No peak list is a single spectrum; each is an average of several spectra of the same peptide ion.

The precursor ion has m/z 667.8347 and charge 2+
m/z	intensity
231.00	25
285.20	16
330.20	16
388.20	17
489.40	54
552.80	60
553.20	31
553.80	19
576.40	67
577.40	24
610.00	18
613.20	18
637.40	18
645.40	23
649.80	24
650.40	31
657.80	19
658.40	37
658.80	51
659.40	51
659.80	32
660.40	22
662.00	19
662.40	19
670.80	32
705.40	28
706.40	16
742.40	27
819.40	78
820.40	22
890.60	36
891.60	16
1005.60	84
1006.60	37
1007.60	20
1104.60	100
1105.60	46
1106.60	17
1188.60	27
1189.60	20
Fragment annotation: y3 = 388.20, y4 = 489.40, y5 = 576.40, y6 = 705.40, y7 = 819.40, y8 = 890.60, y9 = 1005.60, y10 = 1104.60, y10++ = 552.80, b2 = 231.00, b3 = 330.20, b11 = 1188.60, b6-NH3 = 613.20, b7-NH3 = 742.40, prec-H2O++ = 658.80, y5 isotope = 577.40, y6 isotope = 706.40, y7 isotope = 820.40, y8 isotope = 891.60, y9 isotope = 1006.60, y10 isotope = 1105.60, b11 isotope = 1189.60
Likeliest peptide: VMVDANESTIQK
Probability correct: 0.99
Mods: none
Formula: C55H95N15O21S
Theoretical neutral mass: 1333.6548 Da
Intensity explained: 66%
Protein: Glycine amidinotransferase, mitochondrial (gatm, Q6PH19)
Protein positions: 369-380
Taxon: Danio rerio
Order taken from the database: V1-M2, I10-Q11

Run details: Taxonomy: Danio rerio. Fragmentation was done with CID. Fragment m/z values are accurate only to about 0.5.